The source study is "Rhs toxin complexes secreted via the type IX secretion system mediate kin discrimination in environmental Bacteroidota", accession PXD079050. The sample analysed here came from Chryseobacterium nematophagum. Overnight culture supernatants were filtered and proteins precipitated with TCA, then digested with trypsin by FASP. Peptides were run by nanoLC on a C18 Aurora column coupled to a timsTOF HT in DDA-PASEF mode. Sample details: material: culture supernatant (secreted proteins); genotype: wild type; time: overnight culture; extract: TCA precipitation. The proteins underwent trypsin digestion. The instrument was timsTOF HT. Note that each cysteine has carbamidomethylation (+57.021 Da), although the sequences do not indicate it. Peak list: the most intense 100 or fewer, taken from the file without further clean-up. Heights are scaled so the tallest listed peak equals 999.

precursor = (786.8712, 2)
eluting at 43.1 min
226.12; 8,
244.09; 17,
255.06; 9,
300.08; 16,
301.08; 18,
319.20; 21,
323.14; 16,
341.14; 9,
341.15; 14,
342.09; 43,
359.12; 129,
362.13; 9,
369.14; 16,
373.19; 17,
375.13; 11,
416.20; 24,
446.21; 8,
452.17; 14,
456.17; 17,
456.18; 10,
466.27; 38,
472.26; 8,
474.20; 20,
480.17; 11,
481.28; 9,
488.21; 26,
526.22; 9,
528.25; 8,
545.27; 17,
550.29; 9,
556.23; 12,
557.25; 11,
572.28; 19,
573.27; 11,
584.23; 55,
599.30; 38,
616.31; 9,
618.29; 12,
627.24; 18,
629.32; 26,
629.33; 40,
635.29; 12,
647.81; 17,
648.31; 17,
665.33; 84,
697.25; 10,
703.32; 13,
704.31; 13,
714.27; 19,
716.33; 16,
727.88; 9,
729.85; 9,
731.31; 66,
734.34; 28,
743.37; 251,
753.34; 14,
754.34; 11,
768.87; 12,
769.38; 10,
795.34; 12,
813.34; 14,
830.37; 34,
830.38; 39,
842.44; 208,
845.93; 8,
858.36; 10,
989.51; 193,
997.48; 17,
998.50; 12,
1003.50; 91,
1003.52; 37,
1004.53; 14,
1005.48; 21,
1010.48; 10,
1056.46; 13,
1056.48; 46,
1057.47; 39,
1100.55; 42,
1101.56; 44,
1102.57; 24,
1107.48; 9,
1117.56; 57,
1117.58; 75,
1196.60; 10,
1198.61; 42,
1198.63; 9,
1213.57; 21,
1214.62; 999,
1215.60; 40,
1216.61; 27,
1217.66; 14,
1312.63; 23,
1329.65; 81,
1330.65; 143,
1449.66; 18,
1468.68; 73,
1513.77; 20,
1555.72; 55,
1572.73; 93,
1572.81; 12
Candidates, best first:
* NEDPQFVNYFTAK - firm, 99%
Calculated mass: 1571.7256 Da
Precursor error: +1.4 ppm
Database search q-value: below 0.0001
Fragment ions: y10 (1214.62), y6 (743.37), y7 (842.44), y8 (989.51), b3 (359.12), prec (1572.73), y11 2+ (665.33), y11 (1329.65), b6 (731.31), y9 (1117.56), b5 (584.23), y9-NH3 M+1 (1101.56), b3-NH3 (342.09), y9-NH3 (1100.55), y5 (629.33), y10-NH3 2+ (599.30), y4 (466.27), b7 (830.37), internal DPQF (488.21), y9-NH3 M+2 (1102.57), y11-NH3 (1312.63), y3 (319.20), b6-NH3 (714.27), b2 (244.09), b4 (456.17), internal PQF (373.19), b7-NH3 (813.34), y10-H2O (1196.60), b9 (1107.48), y12 2+ (729.85), internal DPQ (341.14), y9-H2O 2+ (550.29), internal PQFV (472.26)